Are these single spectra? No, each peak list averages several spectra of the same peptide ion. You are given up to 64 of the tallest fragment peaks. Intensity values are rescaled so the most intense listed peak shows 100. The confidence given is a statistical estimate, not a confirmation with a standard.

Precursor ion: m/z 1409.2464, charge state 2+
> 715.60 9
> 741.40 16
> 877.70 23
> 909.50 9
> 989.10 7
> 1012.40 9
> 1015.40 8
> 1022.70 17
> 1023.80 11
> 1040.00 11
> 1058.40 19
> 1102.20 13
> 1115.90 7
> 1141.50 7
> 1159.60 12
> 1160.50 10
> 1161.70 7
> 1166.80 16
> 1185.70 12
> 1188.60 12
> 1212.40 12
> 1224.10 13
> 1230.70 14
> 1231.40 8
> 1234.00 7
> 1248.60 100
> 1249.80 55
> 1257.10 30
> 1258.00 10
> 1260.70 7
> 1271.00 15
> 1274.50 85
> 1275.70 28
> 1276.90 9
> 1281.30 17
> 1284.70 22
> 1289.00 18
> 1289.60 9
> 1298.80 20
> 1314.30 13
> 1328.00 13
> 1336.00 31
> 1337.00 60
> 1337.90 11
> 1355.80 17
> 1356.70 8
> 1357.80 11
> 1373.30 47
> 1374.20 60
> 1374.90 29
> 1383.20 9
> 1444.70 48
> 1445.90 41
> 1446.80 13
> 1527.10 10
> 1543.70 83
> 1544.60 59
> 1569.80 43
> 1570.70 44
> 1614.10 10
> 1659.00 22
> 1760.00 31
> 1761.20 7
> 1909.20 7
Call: LKAEEGIWMTDVPVPELGHNDLLIK - confident
Molecular formula: C128H205N31O38S
Intensity explained: 48%
From protein: L-threonine 3-dehydrogenase (tdh, P07913)
Species: Escherichia coli
Stretches of unproven order: L1-E4, E5-I7, W8-M9, P13-V14, P15-E16, G18-I24
Interpreted peaks:
> 715.60 9 n/a
> 741.40 16 b7
> 877.70 23 n/a
> 909.50 9 y8
> 989.10 7 n/a
> 1012.40 9 n/a
> 1015.40 8 n/a
> 1022.70 17 y9
> 1023.80 11 y9 isotope
> 1040.00 11 n/a
> 1058.40 19 b9
> 1102.20 13 n/a
> 1115.90 7 n/a
> 1141.50 7 b10-18
> 1159.60 12 b10
> 1160.50 10 b10 isotope
> 1161.70 7 n/a
> 1166.80 16 n/a
> 1185.70 12 n/a
> 1188.60 12 y21^2
> 1212.40 12 n/a
> 1224.10 13 n/a
> 1230.70 14 n/a
> 1231.40 8 n/a
> 1234.00 7 n/a
> 1248.60 100 y11
> 1249.80 55 n/a
> 1257.10 30 n/a
> 1258.00 10 n/a
> 1260.70 7 n/a
> 1271.00 15 n/a
> 1274.50 85 b11
> 1275.70 28 b11 isotope
> 1276.90 9 n/a
> 1281.30 17 n/a
> 1284.70 22 n/a
> 1289.00 18 n/a
> 1289.60 9 n/a
> 1298.80 20 n/a
> 1314.30 13 n/a
> 1328.00 13 n/a
> 1336.00 31 b24^2
> 1337.00 60 n/a
> 1337.90 11 n/a
> 1355.80 17 n/a
> 1356.70 8 n/a
> 1357.80 11 n/a
> 1373.30 47 n/a
> 1374.20 60 n/a
> 1374.90 29 n/a
> 1383.20 9 n/a
> 1444.70 48 y13
> 1445.90 41 n/a
> 1446.80 13 n/a
> 1527.10 10 n/a
> 1543.70 83 y14
> 1544.60 59 y14 isotope
> 1569.80 43 b14
> 1570.70 44 b14 isotope
> 1614.10 10 n/a
> 1659.00 22 y15
> 1760.00 31 y16
> 1761.20 7 y16 isotope
> 1909.20 7 n/a

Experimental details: The sample was sourced from Escherichia coli. The technique used to fragment the peptides was CID. Low-resolution MS/MS; allow 0.5 m/z on fragment masses.